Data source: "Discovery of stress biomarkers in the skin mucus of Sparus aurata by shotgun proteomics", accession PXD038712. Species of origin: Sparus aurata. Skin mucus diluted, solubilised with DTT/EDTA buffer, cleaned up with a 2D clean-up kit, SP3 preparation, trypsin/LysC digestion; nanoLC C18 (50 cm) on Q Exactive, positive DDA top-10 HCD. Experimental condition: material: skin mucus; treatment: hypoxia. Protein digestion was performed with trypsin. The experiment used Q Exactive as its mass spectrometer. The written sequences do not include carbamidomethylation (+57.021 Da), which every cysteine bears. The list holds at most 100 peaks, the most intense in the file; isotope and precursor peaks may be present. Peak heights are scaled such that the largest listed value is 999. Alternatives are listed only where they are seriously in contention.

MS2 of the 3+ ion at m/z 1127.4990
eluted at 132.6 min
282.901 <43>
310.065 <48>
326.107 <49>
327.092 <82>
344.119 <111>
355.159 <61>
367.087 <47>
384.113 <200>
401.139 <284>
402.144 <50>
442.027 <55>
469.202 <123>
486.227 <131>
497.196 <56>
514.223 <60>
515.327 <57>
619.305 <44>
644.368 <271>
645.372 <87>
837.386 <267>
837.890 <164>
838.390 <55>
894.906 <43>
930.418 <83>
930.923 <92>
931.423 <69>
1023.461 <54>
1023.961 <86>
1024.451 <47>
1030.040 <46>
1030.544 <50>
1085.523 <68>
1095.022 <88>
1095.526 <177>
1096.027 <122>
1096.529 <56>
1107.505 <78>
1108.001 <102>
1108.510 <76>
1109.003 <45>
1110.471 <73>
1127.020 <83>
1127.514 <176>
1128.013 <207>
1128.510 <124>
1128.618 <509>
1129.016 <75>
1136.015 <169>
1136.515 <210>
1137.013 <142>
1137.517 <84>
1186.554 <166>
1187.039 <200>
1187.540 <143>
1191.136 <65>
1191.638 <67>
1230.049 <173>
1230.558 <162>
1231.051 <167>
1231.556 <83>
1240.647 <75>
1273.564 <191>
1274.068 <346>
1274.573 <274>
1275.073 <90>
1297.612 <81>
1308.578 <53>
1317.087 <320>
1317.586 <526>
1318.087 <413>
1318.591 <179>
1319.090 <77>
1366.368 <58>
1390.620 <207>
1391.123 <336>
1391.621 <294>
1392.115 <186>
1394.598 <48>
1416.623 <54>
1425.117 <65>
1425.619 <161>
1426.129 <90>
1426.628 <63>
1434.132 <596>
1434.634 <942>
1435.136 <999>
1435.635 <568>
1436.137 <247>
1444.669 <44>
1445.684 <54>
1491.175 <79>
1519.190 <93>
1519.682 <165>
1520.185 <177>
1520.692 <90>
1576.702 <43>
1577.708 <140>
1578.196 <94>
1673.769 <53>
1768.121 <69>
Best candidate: NNDGISFSSSTGPAWADSERDYTYDELLNR
Certainty: 99%
Could also be: none
Mods: none
Calculated mass: 3379.4865 Da
Share of listed intensity explained: 74%
Backbone bonds with an ion: 16 of 29
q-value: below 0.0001
Protein: Eukaryotic translation initiation factor 2 subunit 2 (EIF2S2, A0A671VTR2)
Location: 176-205
Taxon: Sparus aurata
Order taken from the database: S10-T11, P13-A14, S18-D25, L27-R30
Peaks accounted for: b3-H2O at 326.107; b3-NH3 at 327.092; b3 at 344.119; b4-NH3 at 384.113; b4 at 401.139; b4 iso1 at 402.144; a5 at 486.227; b5-NH3 at 497.196; b5 at 514.223; y4 at 515.327; y5 at 644.368; y5 iso1 at 645.372; y13++ at 837.386; y13++ iso1 at 837.890; y13++ iso2 at 838.390; y14++ at 894.906; y15++ at 930.418; y15++ iso1 at 930.923; y15++ iso2 at 931.423; y16++ at 1023.461; y16++ iso1 at 1023.961; y18++ at 1107.505; y18++ iso1 at 1108.001; y18++ iso2 at 1108.510; y18++ iso3 at 1109.003; b11 at 1110.471; y19++ at 1136.015; y19++ iso1 at 1136.515; y19++ iso2 at 1137.013; y19++ iso3 at 1137.517; y21++ at 1230.049; y21++ iso1 at 1230.558; y21++ iso2 at 1231.051; y21++ iso3 at 1231.556; y22++ at 1273.564; y22++ iso1 at 1274.068; y22++ iso2 at 1274.573; y22++ iso3 at 1275.073; y23-NH3++ at 1308.578; y23++ at 1317.087; y23++ iso1 at 1317.586; y23++ iso2 at 1318.087; y23++ iso3 at 1318.591; y24++ at 1390.620; y24++ iso1 at 1391.123; y24++ iso2 at 1391.621; y24++ iso3 at 1392.115; y25-H2O++ at 1425.117; y25-NH3++ at 1425.619; y25-NH3++ iso1 at 1426.129; y25-NH3++ iso2 at 1426.628; y25++ at 1434.132; y25++ iso1 at 1434.634; y25++ iso2 at 1435.136; y25++ iso3 at 1435.635; y27++ at 1519.190; y27++ iso1 at 1519.682; y27++ iso2 at 1520.185; y27++ iso3 at 1520.692; y28++ at 1576.702; y13 at 1673.769